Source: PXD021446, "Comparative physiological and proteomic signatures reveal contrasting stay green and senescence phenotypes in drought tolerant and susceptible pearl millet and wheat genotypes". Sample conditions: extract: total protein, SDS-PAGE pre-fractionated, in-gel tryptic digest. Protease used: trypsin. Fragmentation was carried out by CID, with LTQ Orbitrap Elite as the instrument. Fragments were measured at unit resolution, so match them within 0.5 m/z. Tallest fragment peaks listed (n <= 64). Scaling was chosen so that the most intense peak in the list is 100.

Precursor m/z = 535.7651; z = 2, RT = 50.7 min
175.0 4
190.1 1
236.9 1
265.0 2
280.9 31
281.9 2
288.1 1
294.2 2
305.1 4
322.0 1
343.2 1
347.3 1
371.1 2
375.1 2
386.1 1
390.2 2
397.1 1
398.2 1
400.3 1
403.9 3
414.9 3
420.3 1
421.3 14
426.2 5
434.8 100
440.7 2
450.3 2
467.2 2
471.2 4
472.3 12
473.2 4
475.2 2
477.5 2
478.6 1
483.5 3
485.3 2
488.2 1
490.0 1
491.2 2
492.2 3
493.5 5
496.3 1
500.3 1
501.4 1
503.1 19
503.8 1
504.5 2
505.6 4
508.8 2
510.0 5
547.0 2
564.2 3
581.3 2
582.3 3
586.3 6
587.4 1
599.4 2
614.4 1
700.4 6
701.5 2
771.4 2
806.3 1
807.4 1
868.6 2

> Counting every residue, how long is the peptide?
Its length is 10 residues.

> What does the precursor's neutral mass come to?
Taking the proton mass 1.00728 off the m/z and then multiplying by 2 gives 1069.516 Da.

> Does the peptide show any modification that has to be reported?
No reportable modification.

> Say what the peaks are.
y4: 472.3
y5 +N: 586.3
y6 +N: 700.4
y7 +A: 771.4
y8 +P: 868.6
y8++: 434.8
b6-NH3: 582.3
y4 isotope: 473.2
y5 isotope: 587.4
y6 isotope: 701.5

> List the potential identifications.
DSPANNPSLR (very strong, 99%)

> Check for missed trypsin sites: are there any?
Zero.

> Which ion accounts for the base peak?
Ion: y8++. m/z: 434.8. Corresponds to the last 8 residues (PANNPSLR), charge 2+.

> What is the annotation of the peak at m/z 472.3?
Peak m/z 472.3 -> y4: the last 4 residues (PSLR), charge 1+.

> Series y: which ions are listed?
y4, y5, y6, y7 and y8.